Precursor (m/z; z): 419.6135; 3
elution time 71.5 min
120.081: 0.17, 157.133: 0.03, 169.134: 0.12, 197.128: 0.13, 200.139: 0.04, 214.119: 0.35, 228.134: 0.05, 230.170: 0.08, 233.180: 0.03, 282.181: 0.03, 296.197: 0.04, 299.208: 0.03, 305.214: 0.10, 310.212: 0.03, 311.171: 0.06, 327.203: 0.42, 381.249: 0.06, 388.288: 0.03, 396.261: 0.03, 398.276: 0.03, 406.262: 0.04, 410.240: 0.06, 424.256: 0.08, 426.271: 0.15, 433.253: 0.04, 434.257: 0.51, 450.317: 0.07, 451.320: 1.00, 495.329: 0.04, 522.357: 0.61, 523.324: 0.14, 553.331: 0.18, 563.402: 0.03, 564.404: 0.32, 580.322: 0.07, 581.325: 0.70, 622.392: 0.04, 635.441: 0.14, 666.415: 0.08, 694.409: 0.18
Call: VNIVPVIAK(tmtpro)
Certainty: 99%
Alternative assignments: none in contention
PTMs: a TMTpro tag on K9; Precursor error: -0.1 ppm; Bonds covered: 7 of 8; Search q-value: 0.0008; Measured neutral mass: 1255.819 Da
Ions assigned: 451.32 y1 +K(tmtpro); 522.36 y2 +A; 635.44 y3 +I; 214.12 b2 +VN; 327.20 b3 +I; 426.27 b4 +V; 523.32 b5 +P; 622.39 b6 +V; 299.21 a3; 398.28 a4; 495.33 a5; 169.13 VP-CO internal; 197.13 VP internal; 200.14 NI-CO internal; 228.13 NI internal; 296.20 VPV internal; 310.21 IVP internal; 381.25 PVIA internal; 424.26 NIVP internal; 305.21 intact tag

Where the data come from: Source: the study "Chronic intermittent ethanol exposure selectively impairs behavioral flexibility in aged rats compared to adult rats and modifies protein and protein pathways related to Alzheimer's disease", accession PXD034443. The origin of the sample is Rattus norvegicus. Protease: trypsin. The measurements were made on Q Exactive HF.